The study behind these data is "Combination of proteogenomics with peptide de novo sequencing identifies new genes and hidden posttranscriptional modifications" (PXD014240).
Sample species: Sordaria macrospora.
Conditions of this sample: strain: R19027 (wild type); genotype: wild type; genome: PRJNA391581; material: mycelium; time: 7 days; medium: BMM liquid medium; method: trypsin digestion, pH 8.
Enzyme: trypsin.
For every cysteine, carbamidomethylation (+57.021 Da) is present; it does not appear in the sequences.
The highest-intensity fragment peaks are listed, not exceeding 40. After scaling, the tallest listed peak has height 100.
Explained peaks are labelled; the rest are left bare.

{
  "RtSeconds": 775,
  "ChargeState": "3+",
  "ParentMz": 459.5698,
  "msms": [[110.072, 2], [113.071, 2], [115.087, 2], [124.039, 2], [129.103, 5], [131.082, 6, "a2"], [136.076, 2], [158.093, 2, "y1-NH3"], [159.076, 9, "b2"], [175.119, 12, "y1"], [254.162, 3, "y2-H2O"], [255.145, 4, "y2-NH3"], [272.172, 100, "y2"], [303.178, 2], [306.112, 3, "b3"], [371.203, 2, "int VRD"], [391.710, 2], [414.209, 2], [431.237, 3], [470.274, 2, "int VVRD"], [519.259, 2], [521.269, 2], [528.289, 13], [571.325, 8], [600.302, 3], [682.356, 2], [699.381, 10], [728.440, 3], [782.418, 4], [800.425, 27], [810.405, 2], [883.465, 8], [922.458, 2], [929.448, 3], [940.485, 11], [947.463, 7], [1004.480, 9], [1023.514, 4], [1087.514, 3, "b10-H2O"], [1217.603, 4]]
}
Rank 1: TGM(ox)TQTVVRDPR
How sure: 0.90
Mods: oxidation on M3
Elemental formula: C55H97N19O20S
Precursor mass error: -0.2 ppm
Explained intensity: 50%
Bonds covered: 4 of 11
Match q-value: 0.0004
Protein's organism: Sordaria macrospora
Order not shown by the fragments: T1-G2, T4-D10